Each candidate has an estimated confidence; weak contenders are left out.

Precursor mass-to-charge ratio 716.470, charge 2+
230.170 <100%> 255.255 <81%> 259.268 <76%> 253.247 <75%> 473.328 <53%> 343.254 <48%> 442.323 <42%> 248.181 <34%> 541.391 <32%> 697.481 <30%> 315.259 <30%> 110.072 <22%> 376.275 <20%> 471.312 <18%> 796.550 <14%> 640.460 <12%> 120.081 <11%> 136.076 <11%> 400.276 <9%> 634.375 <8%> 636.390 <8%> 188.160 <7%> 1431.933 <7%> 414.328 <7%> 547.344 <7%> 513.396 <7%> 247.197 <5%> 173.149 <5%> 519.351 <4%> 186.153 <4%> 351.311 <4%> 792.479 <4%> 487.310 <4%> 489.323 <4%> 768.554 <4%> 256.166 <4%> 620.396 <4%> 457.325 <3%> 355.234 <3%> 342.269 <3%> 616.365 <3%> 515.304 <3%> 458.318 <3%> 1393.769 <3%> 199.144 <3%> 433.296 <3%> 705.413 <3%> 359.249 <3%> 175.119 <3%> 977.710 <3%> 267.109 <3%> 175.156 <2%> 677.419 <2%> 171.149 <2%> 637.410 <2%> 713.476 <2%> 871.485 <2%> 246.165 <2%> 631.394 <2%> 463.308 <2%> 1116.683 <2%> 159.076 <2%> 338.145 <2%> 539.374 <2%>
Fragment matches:
m/z 376.275: y1 +K[TMT6plex]
m/z 489.323: y2 +P[Oxidation]
m/z 636.390: y3 +F
m/z 792.479: y5 +GV
m/z 343.254: b1 +[TMT6plex]-I
m/z 442.323: b2 +V
m/z 541.391: b3 +V
m/z 640.460: b4 +V
m/z 697.481: b5 +G
m/z 796.550: b6 +V
m/z 359.249: y1-NH3
m/z 471.312: y2-H2O
m/z 315.259: a1
m/z 414.328: a2
m/z 513.396: a3
m/z 768.554: a6
m/z 1431.933: parent
m/z 256.166: internal-VVG
m/z 355.234: internal-VVVG
m/z 120.081: Imm-F
m/z 230.170: cleaved tag
Leading candidate: [TMT6plex]-IVVVGVFP[Oxidation]K[TMT6plex]
Certainty: 70%
Other candidates: something unlisted (30%)
Observed mass: 1430.925 Da

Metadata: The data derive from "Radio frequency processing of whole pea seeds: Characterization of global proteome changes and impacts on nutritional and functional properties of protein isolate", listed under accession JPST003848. Sample source (organism): Lathyrus oleraceus subsp. oleraceus. The sample: material: seed protein isolate. Proteolytic enzyme: trypsin. Acquired on Q Exactive.